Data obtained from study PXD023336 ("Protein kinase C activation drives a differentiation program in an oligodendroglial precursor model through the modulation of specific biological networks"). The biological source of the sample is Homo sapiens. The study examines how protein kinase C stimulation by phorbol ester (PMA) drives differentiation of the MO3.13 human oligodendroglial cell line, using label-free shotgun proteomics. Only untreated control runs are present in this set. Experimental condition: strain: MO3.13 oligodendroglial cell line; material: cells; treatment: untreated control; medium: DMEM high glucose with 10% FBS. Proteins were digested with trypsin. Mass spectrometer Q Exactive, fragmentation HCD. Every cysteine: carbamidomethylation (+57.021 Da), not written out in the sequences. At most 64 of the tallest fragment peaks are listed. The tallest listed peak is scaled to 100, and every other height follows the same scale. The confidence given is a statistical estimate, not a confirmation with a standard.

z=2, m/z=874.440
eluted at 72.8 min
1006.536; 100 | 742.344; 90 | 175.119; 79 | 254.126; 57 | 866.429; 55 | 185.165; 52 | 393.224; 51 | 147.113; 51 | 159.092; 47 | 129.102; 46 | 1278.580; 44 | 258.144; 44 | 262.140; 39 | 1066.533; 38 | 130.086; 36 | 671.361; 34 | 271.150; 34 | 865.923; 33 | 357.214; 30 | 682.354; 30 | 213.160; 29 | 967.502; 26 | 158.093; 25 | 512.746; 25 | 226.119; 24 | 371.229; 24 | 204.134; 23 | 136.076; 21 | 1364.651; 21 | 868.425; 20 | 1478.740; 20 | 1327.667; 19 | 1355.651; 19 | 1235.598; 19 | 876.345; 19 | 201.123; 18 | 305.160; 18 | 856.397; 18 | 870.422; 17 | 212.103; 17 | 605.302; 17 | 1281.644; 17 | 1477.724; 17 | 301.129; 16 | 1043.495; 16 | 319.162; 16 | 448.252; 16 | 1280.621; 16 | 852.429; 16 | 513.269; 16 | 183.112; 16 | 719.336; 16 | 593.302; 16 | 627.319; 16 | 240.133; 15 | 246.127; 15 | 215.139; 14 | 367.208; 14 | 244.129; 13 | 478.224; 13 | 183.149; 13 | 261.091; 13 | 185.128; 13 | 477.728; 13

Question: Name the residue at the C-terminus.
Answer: Arginine, R.

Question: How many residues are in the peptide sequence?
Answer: 16 residues.

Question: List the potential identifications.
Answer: NRLENDGATALAEAFR
Posterior probability: 99%
Runners-up: none found

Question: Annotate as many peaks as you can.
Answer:
y1-NH3	158.093
y1	175.119
int ATA-H2O	226.119
int ATA	244.129
b2-NH3	254.126
b2	271.150
y2-NH3	305.160
int ATAL	357.214
b3-NH3	367.208
y3	393.224
b10-H2O^2+	512.746
y5	593.302
b5	627.319
b6	742.344
prec-NH3^2+	865.923
prec-NH3^2+ isotope	866.429
y10	1006.536
y12	1235.598
b13	1355.651
y13	1364.651
y14	1477.724
y14 isotope	1478.740

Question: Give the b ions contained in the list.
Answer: b2, b5, b6 and b13.

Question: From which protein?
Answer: Ran GTPase-activating protein 1 (RANGAP1, P46060), residues 190 to 205.

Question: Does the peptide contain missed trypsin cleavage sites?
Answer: Uncut after R2; total 1.

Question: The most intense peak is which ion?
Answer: The peak at m/z 1006.536 is assigned to y10, which represents the last 10 residues (GATALAEAFR), charge 1+.